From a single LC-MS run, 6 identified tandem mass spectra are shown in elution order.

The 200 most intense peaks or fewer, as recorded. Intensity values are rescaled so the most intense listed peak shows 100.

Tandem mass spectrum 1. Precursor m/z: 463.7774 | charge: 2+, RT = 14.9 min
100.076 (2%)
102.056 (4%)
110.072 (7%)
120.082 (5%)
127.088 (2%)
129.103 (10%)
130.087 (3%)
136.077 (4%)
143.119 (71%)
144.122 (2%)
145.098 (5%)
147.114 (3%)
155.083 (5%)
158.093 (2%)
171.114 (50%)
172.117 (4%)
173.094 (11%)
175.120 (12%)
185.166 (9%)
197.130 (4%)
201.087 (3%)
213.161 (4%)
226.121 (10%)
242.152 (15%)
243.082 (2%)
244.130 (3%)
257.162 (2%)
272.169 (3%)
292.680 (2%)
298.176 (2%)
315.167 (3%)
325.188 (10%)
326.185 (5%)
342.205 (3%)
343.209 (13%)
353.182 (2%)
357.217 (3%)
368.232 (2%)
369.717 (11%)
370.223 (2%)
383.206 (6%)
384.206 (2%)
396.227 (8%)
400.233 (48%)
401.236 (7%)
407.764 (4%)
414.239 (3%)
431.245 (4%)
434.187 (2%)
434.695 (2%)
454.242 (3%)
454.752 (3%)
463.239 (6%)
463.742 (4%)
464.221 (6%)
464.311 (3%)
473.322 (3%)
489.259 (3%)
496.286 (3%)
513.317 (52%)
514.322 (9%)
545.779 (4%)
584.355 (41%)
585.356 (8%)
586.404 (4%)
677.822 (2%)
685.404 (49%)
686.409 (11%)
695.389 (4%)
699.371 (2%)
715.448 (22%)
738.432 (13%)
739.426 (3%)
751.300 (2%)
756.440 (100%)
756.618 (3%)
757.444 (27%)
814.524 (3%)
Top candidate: AVATALGPAR (confident)
Molecular formula: C40H71N13O12; Monoisotopic mass: 925.5345 Da; Protein: DNA 3'-5' helicase (C3Y92_04910, A0A4P6HHW3); Residues: 937-946; Order not shown by the fragments: A1-V2, P8-A9
Ions assigned:
m/z 756.44: y8
m/z 143.12: a2
m/z 513.32: y5
m/z 171.11: b2
m/z 685.40: y7
m/z 400.23: y4
m/z 584.36: y6
m/z 757.44: y8 isotope
m/z 242.15: b3
m/z 738.43: y8-H2O
m/z 343.21: y3
m/z 175.12: y1
m/z 686.41: y7 isotope
m/z 173.09: internal AT
m/z 369.72: y8-H2O^2
m/z 226.12: internal GPA
m/z 325.19: b4-H2O
m/z 514.32: y5 isotope
m/z 396.23: b5-H2O
m/z 585.36: y6 isotope
m/z 401.24: y4 isotope
m/z 383.21: y4-NH3
m/z 145.10: internal AT-CO
m/z 155.08: internal GP
m/z 326.19: y3-NH3
m/z 172.12: b2 isotope
m/z 244.13: internal ATA
m/z 496.29: y5-NH3
m/z 414.24: b5
m/z 357.22: internal ATAL
m/z 127.09: internal GP-CO
m/z 144.12: a2 isotope
m/z 158.09: y1-NH3
m/z 257.16: y5^2
m/z 384.21: y4-NH3 isotope
m/z 292.68: y6^2
Likely interfering peptide: IVELVAKR, charge 2, m/z 464.31; its peaks: b2 213.16, b3 342.21, y4 473.32, y5 586.40, y6 715.45, y7 814.52

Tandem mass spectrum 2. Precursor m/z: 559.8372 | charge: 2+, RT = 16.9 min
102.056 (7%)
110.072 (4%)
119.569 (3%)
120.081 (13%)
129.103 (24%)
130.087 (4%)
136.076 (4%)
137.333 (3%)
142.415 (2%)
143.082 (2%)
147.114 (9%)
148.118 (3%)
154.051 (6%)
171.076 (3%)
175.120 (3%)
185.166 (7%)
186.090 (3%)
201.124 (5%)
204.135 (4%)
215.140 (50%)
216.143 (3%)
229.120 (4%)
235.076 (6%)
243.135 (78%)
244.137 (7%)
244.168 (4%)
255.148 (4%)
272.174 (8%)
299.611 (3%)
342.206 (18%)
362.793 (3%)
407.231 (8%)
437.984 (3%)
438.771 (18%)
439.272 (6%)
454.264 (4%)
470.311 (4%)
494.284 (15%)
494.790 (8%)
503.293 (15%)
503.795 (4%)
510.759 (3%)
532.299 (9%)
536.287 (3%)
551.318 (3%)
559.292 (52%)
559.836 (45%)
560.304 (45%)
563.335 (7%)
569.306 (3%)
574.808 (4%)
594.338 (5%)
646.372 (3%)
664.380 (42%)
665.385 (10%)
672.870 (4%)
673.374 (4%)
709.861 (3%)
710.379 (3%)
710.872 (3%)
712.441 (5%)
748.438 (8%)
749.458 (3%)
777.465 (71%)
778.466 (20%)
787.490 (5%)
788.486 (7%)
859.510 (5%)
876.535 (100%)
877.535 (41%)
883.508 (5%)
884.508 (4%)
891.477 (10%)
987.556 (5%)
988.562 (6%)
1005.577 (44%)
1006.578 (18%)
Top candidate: IEVITRPYK (confident)
Molecular formula: C52H87N13O14; Monoisotopic mass: 1117.6495 Da; Protein: Transcriptional regulator (C3Y92_04560, A0A4V0YQJ8); Residues: 4-12; Order not shown by the fragments: P7-Y8
Ions assigned:
m/z 876.54: y7
m/z 243.14: b2
m/z 777.47: y6
m/z 215.14: a2
m/z 559.84: parent^2
m/z 1005.58: y8
m/z 664.38: y5
m/z 877.54: y7 isotope
m/z 129.10: y1-H2O
m/z 778.47: y6 isotope
m/z 1006.58: y8 isotope
m/z 438.77: y7^2
m/z 342.21: b3
m/z 503.29: y8^2
m/z 494.28: y8-H2O^2
m/z 665.39: y5 isotope
m/z 147.11: y1
m/z 494.79: y8-H2O^2 isotope
m/z 407.23: y3
m/z 563.34: y4
m/z 102.06: immonium E
m/z 244.14: b2 isotope
m/z 439.27: y7^2 isotope
m/z 988.56: y8-NH3
m/z 859.51: y7-NH3
m/z 712.44: b6
m/z 201.12: internal EV-CO
m/z 136.08: immonium Y
m/z 503.80: y8^2 isotope
m/z 470.31: internal VITR
m/z 229.12: internal EV
m/z 130.09: y1-NH3
m/z 551.32: parent-NH3^2
m/z 216.14: a2 isotope
m/z 646.37: y5-H2O

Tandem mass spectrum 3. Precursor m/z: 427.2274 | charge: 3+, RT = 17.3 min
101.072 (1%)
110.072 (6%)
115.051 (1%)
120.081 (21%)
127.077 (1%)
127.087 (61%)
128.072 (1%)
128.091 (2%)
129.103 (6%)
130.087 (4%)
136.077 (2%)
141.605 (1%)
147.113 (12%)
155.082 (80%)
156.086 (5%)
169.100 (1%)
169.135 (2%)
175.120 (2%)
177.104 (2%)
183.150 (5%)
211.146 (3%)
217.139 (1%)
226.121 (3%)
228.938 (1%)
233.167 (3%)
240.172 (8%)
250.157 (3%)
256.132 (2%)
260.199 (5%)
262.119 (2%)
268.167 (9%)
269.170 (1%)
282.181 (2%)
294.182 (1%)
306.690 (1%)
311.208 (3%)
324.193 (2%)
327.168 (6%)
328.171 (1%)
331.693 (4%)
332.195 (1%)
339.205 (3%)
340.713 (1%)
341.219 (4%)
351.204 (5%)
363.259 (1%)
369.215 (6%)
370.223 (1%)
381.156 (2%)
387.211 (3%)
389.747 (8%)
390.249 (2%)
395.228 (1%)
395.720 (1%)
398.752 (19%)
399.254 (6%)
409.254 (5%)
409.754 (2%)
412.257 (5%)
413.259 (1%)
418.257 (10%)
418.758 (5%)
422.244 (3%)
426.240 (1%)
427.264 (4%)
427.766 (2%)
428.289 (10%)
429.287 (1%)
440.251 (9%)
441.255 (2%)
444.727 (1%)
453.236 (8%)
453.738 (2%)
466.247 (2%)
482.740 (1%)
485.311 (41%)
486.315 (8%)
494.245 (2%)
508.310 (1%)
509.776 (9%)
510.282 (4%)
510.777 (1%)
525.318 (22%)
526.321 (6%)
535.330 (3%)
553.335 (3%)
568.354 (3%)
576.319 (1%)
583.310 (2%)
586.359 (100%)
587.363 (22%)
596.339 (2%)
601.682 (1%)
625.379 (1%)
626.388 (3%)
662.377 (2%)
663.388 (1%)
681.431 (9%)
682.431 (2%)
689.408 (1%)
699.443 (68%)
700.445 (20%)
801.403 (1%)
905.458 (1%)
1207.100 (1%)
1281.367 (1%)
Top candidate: GGFIDQHPGPVR (probable)
Molecular formula: C57H86N18O16; Monoisotopic mass: 1278.6469 Da; Protein: Glycosyl transferase (C3Y92_01140, A0A4P6HHF6); Residues: 126-137; Order not shown by the fragments: P8-V11
Ions assigned:
m/z 525.32: y5
m/z 120.08: immonium F
m/z 509.78: y9^2
m/z 453.24: y8^2
m/z 526.32: y5 isotope
m/z 110.07: immonium H
m/z 331.69: y6^2
m/z 510.28: y9^2 isotope
m/z 387.21: y7-NH3^2
m/z 262.12: b3
m/z 662.38: y6
m/z 453.74: y8^2 isotope
m/z 175.12: y1
m/z 583.31: y10^2
m/z 115.05: b2
m/z 332.20: y6^2 isotope
m/z 444.73: y8-NH3^2
m/z 395.72: y7^2
m/z 101.07: immonium Q
m/z 905.46: y8
Likely interfering peptide: GPLTGPAIK, charge 2, m/z 427.26; its peaks: y1 147.11, b2 155.08, y2 260.20, b3 268.17, b4 369.22, b5 426.24, y4 428.29, y5 485.31, y6 586.36, y7 699.44

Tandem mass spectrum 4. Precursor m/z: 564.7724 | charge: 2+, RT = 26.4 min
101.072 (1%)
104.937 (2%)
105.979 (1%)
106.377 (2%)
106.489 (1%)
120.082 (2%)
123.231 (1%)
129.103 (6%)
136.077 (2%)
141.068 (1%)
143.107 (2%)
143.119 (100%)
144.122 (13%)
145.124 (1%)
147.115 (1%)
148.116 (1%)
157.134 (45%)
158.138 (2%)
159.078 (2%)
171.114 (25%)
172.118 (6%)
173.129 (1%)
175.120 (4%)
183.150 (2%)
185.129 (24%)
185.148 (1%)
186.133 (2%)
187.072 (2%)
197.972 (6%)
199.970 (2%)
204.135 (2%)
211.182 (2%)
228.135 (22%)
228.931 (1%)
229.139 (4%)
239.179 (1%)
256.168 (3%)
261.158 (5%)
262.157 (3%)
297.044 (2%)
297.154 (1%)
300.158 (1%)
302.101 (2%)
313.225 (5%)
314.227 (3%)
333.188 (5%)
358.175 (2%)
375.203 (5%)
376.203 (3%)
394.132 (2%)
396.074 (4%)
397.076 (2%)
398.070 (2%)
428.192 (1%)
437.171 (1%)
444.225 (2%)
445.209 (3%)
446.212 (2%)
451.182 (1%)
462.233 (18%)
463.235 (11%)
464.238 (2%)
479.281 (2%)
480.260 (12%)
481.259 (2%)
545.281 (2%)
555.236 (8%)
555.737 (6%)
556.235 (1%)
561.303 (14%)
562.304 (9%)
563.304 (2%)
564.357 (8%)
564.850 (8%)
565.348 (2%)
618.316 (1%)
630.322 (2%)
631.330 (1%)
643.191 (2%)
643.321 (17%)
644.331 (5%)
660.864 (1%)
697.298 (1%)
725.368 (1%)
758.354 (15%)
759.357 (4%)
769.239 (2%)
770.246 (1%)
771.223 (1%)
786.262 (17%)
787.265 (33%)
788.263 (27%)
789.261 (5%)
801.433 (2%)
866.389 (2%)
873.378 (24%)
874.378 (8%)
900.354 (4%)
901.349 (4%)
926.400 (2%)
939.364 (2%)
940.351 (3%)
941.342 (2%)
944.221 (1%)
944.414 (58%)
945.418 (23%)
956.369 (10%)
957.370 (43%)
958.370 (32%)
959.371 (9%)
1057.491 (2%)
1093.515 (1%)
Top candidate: ALADDYFASR (confident)
Molecular formula: C50H73N13O17; Monoisotopic mass: 1127.5247 Da; Protein: Citrate synthase (gltA, A0A4P6HN22); Residues: 348-357; Order not shown by the fragments: none
Ions assigned:
m/z 944.41: y8
m/z 157.13: a2
m/z 873.38: y7
m/z 185.13: b2
m/z 945.42: y8 isotope
m/z 643.32: y5
m/z 758.35: y6
m/z 480.26: y4
m/z 874.38: y7 isotope
m/z 333.19: y3
m/z 759.36: y6 isotope
m/z 175.12: y1
m/z 262.16: y2
m/z 256.17: b3
m/z 120.08: immonium F
m/z 158.14: a2 isotope
m/z 136.08: immonium Y
m/z 302.10: internal ADD
m/z 481.26: y4 isotope
m/z 926.40: y8-H2O
m/z 1057.49: y9
m/z 186.13: b2 isotope
m/z 428.19: y7-H2O^2
m/z 300.16: internal LAD

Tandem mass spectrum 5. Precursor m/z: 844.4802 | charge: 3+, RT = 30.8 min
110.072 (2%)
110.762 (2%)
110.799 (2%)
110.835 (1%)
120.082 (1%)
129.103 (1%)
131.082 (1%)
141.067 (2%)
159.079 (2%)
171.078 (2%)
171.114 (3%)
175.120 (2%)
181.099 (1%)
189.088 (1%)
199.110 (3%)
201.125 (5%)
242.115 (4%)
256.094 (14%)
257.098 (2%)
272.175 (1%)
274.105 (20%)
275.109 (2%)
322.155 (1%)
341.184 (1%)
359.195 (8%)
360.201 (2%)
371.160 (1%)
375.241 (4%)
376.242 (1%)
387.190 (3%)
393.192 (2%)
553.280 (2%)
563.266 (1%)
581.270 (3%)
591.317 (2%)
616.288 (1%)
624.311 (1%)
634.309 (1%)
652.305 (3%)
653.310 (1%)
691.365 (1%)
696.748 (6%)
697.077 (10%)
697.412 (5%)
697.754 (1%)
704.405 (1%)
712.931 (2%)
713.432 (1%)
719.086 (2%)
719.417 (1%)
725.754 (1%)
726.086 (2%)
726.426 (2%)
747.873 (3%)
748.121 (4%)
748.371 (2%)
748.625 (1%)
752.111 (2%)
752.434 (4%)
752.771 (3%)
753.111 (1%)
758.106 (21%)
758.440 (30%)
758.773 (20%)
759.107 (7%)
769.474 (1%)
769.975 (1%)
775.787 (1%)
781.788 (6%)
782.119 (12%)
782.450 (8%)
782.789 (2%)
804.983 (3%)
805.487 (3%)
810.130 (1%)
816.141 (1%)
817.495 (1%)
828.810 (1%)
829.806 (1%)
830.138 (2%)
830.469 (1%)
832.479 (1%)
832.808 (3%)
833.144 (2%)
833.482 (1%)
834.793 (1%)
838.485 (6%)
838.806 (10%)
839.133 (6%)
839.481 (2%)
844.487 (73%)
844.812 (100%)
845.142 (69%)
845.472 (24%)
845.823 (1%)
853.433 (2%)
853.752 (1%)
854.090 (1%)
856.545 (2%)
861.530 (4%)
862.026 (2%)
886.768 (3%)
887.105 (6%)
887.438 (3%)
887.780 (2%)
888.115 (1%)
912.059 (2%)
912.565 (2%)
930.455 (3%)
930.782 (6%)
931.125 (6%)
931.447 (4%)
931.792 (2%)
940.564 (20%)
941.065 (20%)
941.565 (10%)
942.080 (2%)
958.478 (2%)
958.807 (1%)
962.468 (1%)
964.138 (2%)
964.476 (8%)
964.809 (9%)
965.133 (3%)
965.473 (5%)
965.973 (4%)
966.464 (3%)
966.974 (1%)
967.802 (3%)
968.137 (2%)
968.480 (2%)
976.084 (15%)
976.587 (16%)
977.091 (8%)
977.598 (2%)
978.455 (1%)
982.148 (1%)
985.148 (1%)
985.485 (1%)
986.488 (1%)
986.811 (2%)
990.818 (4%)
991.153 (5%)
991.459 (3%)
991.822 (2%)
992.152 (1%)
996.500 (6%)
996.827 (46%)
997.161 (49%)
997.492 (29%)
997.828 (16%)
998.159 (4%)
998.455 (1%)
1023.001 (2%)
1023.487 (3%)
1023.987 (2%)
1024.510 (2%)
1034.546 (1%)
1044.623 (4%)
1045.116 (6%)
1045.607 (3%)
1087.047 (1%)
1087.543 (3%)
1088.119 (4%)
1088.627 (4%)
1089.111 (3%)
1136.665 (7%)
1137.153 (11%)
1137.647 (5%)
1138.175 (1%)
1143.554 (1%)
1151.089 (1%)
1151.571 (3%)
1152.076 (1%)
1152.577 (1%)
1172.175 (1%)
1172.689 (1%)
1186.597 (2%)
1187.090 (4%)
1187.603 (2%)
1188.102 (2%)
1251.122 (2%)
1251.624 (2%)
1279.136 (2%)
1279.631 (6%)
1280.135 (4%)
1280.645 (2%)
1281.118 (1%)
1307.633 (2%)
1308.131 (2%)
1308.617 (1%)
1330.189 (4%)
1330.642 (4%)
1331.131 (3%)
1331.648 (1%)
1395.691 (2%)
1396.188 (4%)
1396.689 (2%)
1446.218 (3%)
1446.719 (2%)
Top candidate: STAPSHAGTLALGNIAGRPTLLLSGR (probable)
Molecular formula: C109H187N35O34; Monoisotopic mass: 2530.3980 Da; Protein: Purine nucleoside phosphorylase (C3Y92_14730, A0A4P6HMJ1); Residues: 58-83; Order not shown by the fragments: S1-T2, G13-R18, P19-G25
Ions assigned:
m/z 758.44: y23^3 isotope
m/z 758.11: y23^3
m/z 758.77: y23^3 2nd isotope
m/z 940.56: y19^2
m/z 941.07: y19^2 isotope
m/z 976.59: y20^2 isotope
m/z 976.08: y20^2
m/z 782.12: y24^3 isotope
m/z 838.81: parent-NH3^3
m/z 941.57: y19^2 2nd isotope
m/z 977.09: y20^2 2nd isotope
m/z 782.45: y24^3 2nd isotope
m/z 1136.67: y23^2
m/z 759.11: y23^3 3rd isotope
m/z 781.79: y24^3
m/z 839.13: parent-NH3^3 isotope
m/z 1045.12: y21^2 isotope
m/z 838.49: parent-H2O^3
m/z 1088.12: y22^2
m/z 1088.63: y22^2 isotope
m/z 1044.62: y21^2
m/z 242.12: b3-H2O
m/z 861.53: y17^2
m/z 652.31: b7
m/z 804.98: y16^2
m/z 805.49: y16^2 isotope
m/z 581.27: b6
m/z 175.12: y1
m/z 862.03: y17^2 isotope
m/z 912.57: y18^2 isotope
m/z 712.93: y14^2
m/z 110.07: immonium H
m/z 782.79: y24^3 3rd isotope
m/z 171.08: b2-H2O
m/z 393.19: internal APSH
m/z 912.06: y18^2
m/z 553.28: a6
m/z 856.55: y8
m/z 977.60: y20^2 3rd isotope
m/z 634.31: b7-H2O
m/z 769.98: y15^2 isotope
m/z 653.31: b7 isotope
m/z 624.31: a7
m/z 713.43: y14^2 isotope
m/z 563.27: b6-H2O
m/z 1172.18: y24^2
m/z 189.09: b2
m/z 322.16: internal PSH
m/z 704.41: y14-NH3^2
m/z 769.47: y15^2

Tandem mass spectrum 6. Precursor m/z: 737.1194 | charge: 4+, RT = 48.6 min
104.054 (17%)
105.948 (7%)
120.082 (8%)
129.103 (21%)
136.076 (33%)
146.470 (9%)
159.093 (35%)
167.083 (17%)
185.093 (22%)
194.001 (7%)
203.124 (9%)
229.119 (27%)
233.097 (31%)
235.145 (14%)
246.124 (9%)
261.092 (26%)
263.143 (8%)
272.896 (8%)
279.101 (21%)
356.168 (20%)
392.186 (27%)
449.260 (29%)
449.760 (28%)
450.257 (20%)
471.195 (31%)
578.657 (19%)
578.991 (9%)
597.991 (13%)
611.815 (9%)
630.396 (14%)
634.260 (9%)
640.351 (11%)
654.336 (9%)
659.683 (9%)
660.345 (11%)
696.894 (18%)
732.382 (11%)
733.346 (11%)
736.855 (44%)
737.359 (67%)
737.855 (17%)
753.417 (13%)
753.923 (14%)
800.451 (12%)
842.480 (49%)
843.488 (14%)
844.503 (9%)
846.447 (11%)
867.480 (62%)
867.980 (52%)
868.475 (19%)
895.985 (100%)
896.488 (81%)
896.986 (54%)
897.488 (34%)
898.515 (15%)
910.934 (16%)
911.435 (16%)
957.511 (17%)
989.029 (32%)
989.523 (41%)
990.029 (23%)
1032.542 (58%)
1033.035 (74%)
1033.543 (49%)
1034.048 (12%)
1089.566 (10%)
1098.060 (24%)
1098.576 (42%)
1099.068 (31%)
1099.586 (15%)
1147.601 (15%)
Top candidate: EMLDYVMSWGPMLLGHKDPDVTAAIR (confident)
Molecular formula: C131H205N33O38S3; Monoisotopic mass: 2944.4285 Da; Protein: Glutamate-1-semialdehyde 2,1-aminomutase (hemL, A0A4P6HX69); Residues: 51-76; Order not shown by the fragments: E1-M2, L3-Y5, P11-M12, G15-K17, P19-D20, V21-R26
Ions assigned:
m/z 895.99: y17^2
m/z 896.49: y17^2 isotope
m/z 1033.04: y19^2 isotope
m/z 867.48: y16^2
m/z 1032.54: y19^2
m/z 896.99: y17^2 2nd isotope
m/z 867.98: y16^2 isotope
m/z 842.48: y8
m/z 1033.54: y19^2 2nd isotope
m/z 989.52: y18^2 isotope
m/z 159.09: immonium W
m/z 897.49: y17^2 3rd isotope
m/z 136.08: immonium Y
m/z 989.03: y18^2
m/z 233.10: a2
m/z 471.20: b4-H2O
m/z 229.12: internal LD
m/z 392.19: internal LDY
m/z 261.09: b2
m/z 1098.06: y20^2
m/z 990.03: y18^2 2nd isotope
m/z 279.10: internal DY
m/z 356.17: b3-H2O
m/z 578.66: y16^3
m/z 868.48: y16^2 2nd isotope
m/z 696.89: y13^2
m/z 957.51: y9
m/z 104.05: immonium M
m/z 1147.60: y21^2
m/z 630.40: y6
m/z 753.92: y14^2 isotope
m/z 235.15: internal YV-CO
m/z 843.49: y8 isotope
m/z 753.42: y14^2
m/z 1034.05: y19^2 3rd isotope
m/z 732.38: y20^3
m/z 640.35: y12^2
m/z 1089.57: y20-NH3^2
m/z 578.99: y16^3 isotope
m/z 659.68: y18^3
m/z 634.26: b5-H2O
m/z 263.14: internal YV

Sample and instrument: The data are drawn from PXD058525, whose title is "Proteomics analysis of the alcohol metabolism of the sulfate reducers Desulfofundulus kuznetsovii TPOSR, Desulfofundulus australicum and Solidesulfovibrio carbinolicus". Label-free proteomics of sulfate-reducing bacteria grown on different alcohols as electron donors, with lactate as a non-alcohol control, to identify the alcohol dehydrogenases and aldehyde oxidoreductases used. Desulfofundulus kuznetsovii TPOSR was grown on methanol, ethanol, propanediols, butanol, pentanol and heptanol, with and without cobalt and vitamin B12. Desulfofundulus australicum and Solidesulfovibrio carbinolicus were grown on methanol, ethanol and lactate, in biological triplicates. Sample details: material: cells; genotype: wild type; treatment: electron donor: methanol; dose: 20 mM; medium: sulfate basal medium with cobalt and vitamin B12; time: mid-exponential phase. enzyme=trypsin. Mass spectrometer: Orbitrap Exploris 480. Fragmentation method: HCD.